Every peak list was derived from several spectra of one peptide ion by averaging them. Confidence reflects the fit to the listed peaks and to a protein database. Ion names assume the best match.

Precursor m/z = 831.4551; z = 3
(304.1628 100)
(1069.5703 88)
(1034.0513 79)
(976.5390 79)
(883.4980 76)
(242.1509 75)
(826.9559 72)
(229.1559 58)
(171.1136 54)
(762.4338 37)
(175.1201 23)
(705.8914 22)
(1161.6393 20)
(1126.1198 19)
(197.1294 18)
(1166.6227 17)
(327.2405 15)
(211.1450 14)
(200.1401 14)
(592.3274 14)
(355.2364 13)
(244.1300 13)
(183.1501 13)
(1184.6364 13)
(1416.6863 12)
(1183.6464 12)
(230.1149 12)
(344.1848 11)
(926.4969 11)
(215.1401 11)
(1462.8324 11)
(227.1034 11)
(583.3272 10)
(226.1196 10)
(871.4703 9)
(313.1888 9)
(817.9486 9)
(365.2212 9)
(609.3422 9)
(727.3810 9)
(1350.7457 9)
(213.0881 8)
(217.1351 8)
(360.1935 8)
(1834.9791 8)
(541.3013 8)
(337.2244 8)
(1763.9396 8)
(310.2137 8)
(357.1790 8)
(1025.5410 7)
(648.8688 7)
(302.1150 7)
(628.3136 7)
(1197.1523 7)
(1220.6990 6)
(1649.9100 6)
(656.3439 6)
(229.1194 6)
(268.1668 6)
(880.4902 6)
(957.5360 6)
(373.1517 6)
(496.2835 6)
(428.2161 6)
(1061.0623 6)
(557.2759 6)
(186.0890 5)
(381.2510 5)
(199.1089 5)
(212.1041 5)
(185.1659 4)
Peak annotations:
175.1201 y1
304.1628 y2
1183.6464 y10
592.3274 y10 2+
648.8688 y11 2+
705.8914 y12 2+
762.4338 y13 2+
826.9559 y14 2+
883.4980 y15 2+
976.5390 y16 2+
1034.0513 y17 2+
1069.5703 y18 2+
1126.1198 y19 2+
1161.6393 y20 2+
1197.1523 y21 2+
171.1136 b2
242.1509 b3
355.2364 b4
541.3013 b6
727.3810 b7
557.2759 y4-H2O
656.3439 y5-H2O
1166.6227 y10-NH3
583.3272 y10-H2O 2+
817.9486 y14-H2O 2+
1025.5410 y17-NH3 2+
1061.0623 y18-NH3 2+
337.2244 b4-H2O
327.2405 a4
183.1501 int. LP-CO
199.1089 int. PE-CO
211.1450 int. LP
227.1034 int. PE
229.1194 int. EV
302.1150 int. DW
357.1790 int. ELN
373.1517 int. ADW
1184.6364 y10 isotope
Matches:
1) VAALADWIELNLPEVLAVRDER - high, 99%
Backbone bonds with an ion: 14 of 21; Protein match: Uncharacterized HTH-type transcriptional regulator YtfH (ytfH, P0ACN2); Protein's organism: Escherichia coli; Residues the ladder does not order: P13-D20

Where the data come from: The biological material was derived from Escherichia coli. Ions fragmented via HCD.